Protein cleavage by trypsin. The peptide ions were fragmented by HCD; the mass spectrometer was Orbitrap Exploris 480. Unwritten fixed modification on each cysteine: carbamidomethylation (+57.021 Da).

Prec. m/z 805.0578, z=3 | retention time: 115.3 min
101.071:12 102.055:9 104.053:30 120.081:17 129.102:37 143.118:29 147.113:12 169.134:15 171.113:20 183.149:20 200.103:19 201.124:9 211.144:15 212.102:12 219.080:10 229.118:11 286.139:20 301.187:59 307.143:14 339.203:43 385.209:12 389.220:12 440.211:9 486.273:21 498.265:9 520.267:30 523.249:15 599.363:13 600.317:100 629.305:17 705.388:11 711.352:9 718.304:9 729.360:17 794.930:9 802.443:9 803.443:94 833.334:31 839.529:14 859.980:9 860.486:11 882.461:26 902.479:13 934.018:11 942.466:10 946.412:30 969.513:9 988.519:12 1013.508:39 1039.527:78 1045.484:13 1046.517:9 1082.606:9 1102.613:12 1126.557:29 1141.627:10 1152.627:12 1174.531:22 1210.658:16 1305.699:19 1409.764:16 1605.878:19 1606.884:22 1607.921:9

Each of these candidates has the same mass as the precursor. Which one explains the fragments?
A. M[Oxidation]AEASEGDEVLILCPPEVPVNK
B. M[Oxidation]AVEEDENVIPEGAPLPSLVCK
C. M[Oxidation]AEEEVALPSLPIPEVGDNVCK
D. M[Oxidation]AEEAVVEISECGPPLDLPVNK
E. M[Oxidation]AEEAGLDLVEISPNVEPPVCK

E, namely M[Oxidation]AEEAGLDLVEISPNVEPPVCK. Series b and y, matched ions: 6 for A, 3 for B, 3 for C, 2 for D and 14 for E.

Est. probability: 0.99
Ions assigned: 600.317: y5; 1039.527: y9; 129.102: y1-H2O; 833.334: b8; 946.412: b9; 520.267: y9++; 104.053: immonium M; 1126.557: y10; 1174.531: b11; 729.360: y6; 307.143: y2; 1045.484: b10; 147.113: y1; 219.080: b2; 942.466: y8; 711.352: y6-H2O; 440.211: internal PNVE; 102.055: immonium E; 718.304: b7
Likely co-fragmented peptide: AVDVKPGNTMPLQFIPVGSIIHNVEMKPGK (4+), giving 171.113: b2; 286.139: b3; 301.187: y3; 385.209: b4; 902.479: y8; 1013.508: b10; 1409.764: y13; 1605.878: y15